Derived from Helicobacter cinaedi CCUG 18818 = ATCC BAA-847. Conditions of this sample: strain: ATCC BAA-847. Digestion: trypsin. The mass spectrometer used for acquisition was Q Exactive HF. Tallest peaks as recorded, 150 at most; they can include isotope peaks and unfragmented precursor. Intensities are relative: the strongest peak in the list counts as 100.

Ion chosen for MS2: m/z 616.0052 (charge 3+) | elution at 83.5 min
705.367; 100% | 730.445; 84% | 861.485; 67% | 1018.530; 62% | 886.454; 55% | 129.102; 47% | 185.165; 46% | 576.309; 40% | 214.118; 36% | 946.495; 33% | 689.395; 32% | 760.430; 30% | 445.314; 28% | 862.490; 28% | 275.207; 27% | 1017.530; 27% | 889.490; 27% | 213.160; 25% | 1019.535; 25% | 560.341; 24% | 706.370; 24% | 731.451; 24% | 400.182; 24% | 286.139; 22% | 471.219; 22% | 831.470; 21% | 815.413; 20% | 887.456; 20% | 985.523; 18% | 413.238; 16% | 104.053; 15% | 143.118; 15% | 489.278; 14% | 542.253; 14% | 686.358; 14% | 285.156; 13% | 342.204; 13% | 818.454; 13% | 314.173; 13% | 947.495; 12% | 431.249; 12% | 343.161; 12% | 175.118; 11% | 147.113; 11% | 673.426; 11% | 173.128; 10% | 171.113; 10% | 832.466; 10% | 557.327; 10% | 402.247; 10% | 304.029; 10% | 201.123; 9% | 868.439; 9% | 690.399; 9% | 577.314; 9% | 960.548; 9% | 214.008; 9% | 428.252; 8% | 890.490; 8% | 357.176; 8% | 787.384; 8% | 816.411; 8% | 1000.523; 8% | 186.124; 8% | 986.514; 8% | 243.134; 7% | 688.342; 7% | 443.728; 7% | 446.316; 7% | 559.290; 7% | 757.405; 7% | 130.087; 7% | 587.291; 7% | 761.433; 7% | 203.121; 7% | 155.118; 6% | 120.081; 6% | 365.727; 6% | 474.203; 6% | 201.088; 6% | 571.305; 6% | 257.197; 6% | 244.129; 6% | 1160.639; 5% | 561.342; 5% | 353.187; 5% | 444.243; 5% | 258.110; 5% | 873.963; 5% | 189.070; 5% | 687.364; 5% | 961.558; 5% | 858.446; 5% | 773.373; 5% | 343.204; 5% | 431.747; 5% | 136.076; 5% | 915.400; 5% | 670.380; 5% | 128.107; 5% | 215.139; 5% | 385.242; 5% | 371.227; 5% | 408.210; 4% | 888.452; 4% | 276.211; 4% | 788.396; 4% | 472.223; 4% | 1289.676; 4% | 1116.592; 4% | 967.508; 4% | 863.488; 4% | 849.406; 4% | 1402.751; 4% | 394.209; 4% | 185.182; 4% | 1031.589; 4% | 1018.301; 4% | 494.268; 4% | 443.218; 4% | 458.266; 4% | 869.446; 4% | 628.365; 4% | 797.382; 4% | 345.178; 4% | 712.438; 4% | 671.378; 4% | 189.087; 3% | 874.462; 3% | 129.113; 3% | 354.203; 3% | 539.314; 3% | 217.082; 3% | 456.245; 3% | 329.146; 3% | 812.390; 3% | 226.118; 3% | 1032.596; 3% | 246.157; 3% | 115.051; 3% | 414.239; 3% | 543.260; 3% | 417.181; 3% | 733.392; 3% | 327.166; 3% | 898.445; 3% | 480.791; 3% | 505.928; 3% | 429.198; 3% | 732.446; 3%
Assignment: VTDKIEEAVMGIDGIKK
P(correct): 99%
Mods: none | Theoretical neutral mass: 1844.9918 Da | Explained intensity: 41% | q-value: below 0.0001 | Protein: Acriflavine resistance protein (HCBAA847_0630, A0AAI8QGE3) | Position in protein: 61-77 | Taxon: Helicobacter cinaedi | Order taken from the database: D3-K4, G14-I15
Annotated peaks: 104.053: imm. M, 129.102: y_1-H2O, 130.087: y_1-NH3, 147.113: y_1, 173.128: a_2, 201.123: b_2, 257.197: y_2-H2O, 275.207: y_2, 276.211: y_2 isotope, 286.139: internal GID, 327.166: internal TDK-H2O, 343.161: internal GIDG, 345.178: internal TDK, 365.727: y_7 2+, 371.227: internal KIE, 408.210: b_7 2+, 417.181: internal MGID, 429.198: internal EEAV, 431.249: y_8 2+, 431.747: y_8 2+ isotope, 443.728: b_8 2+, 444.243: b_4, 445.314: y_4, 446.316: y_4 isotope, 539.314: b_5-H2O, 557.327: b_5, 560.341: y_5, 561.342: y_5 isotope, 587.291: b_11 2+, 673.426: y_6, 686.358: b_6, 687.364: b_6 isotope, 712.438: y_7-H2O, 730.445: y_7, 731.451: y_7 isotope, 757.405: y_14-NH3 2+, 815.413: b_7, 816.411: b_7 isotope, 861.485: y_8, 862.490: y_8 isotope, 863.488: y_8 2nd isotope, 868.439: b_8-H2O, 869.446: b_8-H2O isotope, 873.963: y_16 2+, 874.462: y_16 2+ isotope, 886.454: b_8, 887.456: b_8 isotope, 888.452: b_8 2nd isotope, 960.548: y_9, 961.558: y_9 isotope, 967.508: b_9-H2O, 985.523: b_9, 1031.589: y_10, 1032.596: y_10 isotope, 1160.639: y_11, 1289.676: y_12, 1402.751: y_13
Probable co-eluting peptide: VIEALPNATFR/2 at m/z 615.85, with 175.118: y_1, 213.160: b_2, 342.204: b_3, 413.238: b_4, 494.268: y_4, 705.367: y_6, 818.454: y_7, 889.490: y_8, 1018.530: y_9